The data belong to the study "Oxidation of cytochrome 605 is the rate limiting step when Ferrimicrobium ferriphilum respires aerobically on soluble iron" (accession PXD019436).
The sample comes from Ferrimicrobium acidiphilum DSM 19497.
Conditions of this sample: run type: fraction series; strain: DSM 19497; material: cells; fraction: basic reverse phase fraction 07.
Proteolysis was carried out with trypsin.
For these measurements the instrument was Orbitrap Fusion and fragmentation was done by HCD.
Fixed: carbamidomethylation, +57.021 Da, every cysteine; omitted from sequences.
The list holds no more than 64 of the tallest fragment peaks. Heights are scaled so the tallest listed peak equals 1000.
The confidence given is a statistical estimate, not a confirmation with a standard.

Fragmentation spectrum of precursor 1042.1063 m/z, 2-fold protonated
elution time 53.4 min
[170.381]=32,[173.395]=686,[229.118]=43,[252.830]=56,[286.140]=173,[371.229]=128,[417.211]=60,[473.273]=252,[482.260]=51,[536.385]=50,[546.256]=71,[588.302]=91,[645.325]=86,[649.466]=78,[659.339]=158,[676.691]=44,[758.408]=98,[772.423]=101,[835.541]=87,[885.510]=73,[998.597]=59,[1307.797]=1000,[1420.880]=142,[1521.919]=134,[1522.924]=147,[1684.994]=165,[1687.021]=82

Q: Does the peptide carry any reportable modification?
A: None to report.

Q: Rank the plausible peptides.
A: VEGIYTLPVILLLADPTAGK (very strong)

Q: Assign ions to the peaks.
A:
ion	m/z
y5	473.273
y6	588.302
y7	659.339
y8	772.423
y9	885.510
y10	998.597
y13	1307.797
y14	1420.880
y15	1521.919
y16	1684.994
b2	229.118
b3	286.140
b6-H2O	645.325
b7-H2O	758.408
PVILL internal	536.385
PVILLL internal	649.466
y15 M+1	1522.924